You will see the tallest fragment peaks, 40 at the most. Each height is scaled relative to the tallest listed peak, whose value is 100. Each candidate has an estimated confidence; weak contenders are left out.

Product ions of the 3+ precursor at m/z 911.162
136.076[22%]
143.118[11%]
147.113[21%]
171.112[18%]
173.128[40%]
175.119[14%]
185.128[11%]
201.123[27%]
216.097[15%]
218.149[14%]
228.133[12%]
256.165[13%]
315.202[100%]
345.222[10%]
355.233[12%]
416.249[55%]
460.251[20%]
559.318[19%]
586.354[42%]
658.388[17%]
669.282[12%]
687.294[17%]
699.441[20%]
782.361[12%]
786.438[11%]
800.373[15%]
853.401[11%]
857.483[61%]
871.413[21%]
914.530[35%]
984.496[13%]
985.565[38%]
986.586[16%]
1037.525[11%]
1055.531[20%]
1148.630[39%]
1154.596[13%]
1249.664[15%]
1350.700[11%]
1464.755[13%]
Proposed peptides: {"SLDDQQIALAVINTTYASQIGLTPAK": 0.90}
Chemical formula: C120H199N31O41
Share of listed intensity explained: 80%
Precursor neutral mass: 2730.464 Da
Fragment assignments:
* 147.113 = y1
* 218.149 = y2
* 315.202 = y3
* 416.249 = y4
* 586.354 = y6
* 699.441 = y7
* 914.530 = y9
* 985.565 = y10
* 1148.630 = y11
* 1249.664 = y12
* 1464.755 = y14
* 201.123 = b2
* 687.294 = b6
* 800.373 = b7
* 871.413 = b8
* 984.496 = b9
* 1055.531 = b10
* 1154.596 = b11
* 256.165 = y5-H2O^2
* 669.282 = b6-H2O
* 782.361 = b7-H2O
* 853.401 = b8-H2O
* 1037.525 = b10-H2O
* 173.128 = a2
* 143.118 = internal-AV-CO
* 171.112 = internal-AV
* 185.128 = internal-IA
* 216.097 = internal-NT
* 228.133 = internal-IN
* 355.233 = internal-ALAV
* 136.076 = Imm-Y

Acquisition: The enzyme used for digestion was trypsin. Recorded with HCD fragmentation (instrument: Q Exactive).